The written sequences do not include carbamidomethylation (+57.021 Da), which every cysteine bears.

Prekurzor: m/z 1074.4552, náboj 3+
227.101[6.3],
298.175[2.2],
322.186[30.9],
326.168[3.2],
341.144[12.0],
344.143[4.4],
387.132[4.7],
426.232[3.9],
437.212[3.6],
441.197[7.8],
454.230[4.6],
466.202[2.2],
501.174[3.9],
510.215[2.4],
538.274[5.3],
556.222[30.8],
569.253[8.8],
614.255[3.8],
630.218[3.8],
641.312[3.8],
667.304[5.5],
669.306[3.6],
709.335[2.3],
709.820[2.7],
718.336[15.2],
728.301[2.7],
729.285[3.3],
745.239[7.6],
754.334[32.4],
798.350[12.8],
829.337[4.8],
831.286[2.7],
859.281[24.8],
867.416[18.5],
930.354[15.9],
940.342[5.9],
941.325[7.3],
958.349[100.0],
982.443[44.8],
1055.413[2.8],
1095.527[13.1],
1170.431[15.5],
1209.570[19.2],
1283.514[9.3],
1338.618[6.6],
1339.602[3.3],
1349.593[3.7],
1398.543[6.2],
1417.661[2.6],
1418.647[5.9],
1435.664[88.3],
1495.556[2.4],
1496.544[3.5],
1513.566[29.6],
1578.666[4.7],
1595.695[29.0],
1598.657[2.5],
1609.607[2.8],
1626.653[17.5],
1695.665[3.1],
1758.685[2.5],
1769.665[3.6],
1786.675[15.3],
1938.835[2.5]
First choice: DDFDHDNVPDIDDICPENIDISETDFR
Assignment confidence: 0.99
Could also be: none found
Formula: C135H197N35O55S; Explained intensity: 94%; Cleavages seen: 19 of 26; Observed mass: 3220.344 Da; Stretches of unproven order: D1-H5, P9-D10, E23-T24, F26-R27
Peak identities: 227.10 = int. PE; 322.19 = y2; 326.17 = int. PDI; 341.14 = int. PEN; 344.14 = int. DID; 387.13 = int. CPE; 437.21 = y3; 441.20 = int. PDID; 454.23 = int. PENI; 466.20 = int. HDNV; 501.17 = int. CPEN; 556.22 = int. PDIDD; 569.25 = int. PENID; 630.22 = b5; 667.30 = y5; 669.31 = int. PDIDDI; 709.34 = y12-18(2+); 709.82 = y12-17(2+); 718.34 = y12(2+); 745.24 = b6; 754.33 = y6; 798.35 = y13(2+); 831.29 = a7; 859.28 = b7; 867.42 = y7; 930.35 = a8; 940.34 = b8-18; 941.33 = b8-17; 958.35 = b8; 982.44 = y8; 1095.53 = y9; 1170.43 = b10; 1209.57 = y10; 1283.51 = b11; 1338.62 = y11; 1398.54 = b12; 1417.66 = y12-18; 1418.65 = y12-17; 1435.66 = y12; 1495.56 = b13-18; 1496.54 = b13-17; 1513.57 = b13; 1578.67 = y13-17; 1595.70 = y13; 1598.66 = a14; 1626.65 = b14; 1758.69 = a15; 1769.67 = b15-17; 1786.68 = b15; 1938.84 = y16

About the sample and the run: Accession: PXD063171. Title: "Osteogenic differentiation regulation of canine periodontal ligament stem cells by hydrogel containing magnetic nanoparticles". The sample material stems from Canis lupus lupus. Recorded for this sample: material: periodontal ligament stem cells. Protein cleavage by trypsin. Source instrument: Q Exactive.